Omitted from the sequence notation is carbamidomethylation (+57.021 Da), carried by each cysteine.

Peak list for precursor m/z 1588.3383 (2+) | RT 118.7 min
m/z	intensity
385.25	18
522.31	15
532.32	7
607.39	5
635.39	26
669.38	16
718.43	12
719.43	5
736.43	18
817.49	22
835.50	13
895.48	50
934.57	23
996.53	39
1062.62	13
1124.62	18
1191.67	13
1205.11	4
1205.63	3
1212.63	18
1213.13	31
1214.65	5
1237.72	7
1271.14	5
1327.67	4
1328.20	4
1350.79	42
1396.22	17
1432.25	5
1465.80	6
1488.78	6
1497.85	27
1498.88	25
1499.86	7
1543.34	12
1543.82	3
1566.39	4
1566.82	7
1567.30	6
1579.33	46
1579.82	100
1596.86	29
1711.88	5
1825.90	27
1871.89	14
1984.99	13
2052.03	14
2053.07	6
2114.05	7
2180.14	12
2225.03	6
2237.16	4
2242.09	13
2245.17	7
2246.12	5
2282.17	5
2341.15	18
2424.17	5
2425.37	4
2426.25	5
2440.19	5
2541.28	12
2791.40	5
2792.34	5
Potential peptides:
#1 VTLAHLTVVQELCDMDLLKTPEHFPIR - secure, 99%
Modifications: only the fixed ones
Chemical formula: C142H231N37O41S2
Error: +1.6 ppm
Bonds covered: 19 of 26
Species: Nematostella vectensis
Precursor neutral mass: 3174.662 Da
Assignments: 1579.82 = b14, 895.48 = y7, 1579.33 = precursor-H2O++, 1350.79 = y11, 996.53 = y8, 1596.86 = y13, 1825.90 = b16, 635.39 = b6, 934.57 = b9, 817.49 = b8-H2O, 2341.15 = y19, 736.43 = b7, 385.25 = y3, 1124.62 = y9, 1396.22 = b24++, 669.38 = y5, 522.31 = b5, 1871.89 = y15, 2052.03 = b18, 1191.67 = b11, 1062.62 = b10, 2242.09 = y18, 835.50 = b8, 1984.99 = y16, 718.43 = b7-H2O, 2541.28 = y21, 2180.14 = b19, 2114.05 = y17, 532.32 = y4, 1237.72 = y10, 1465.80 = y12, 2225.03 = y18-NH3, 1271.14 = y21++, 1711.88 = y14, 607.39 = a6, 2791.40 = b24, 1327.67 = y22++

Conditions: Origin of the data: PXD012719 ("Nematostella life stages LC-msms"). Sample: Nematostella vectensis. Enzymatic digestion was performed using trypsin. Instrument and fragmentation method: Q Exactive, HCD.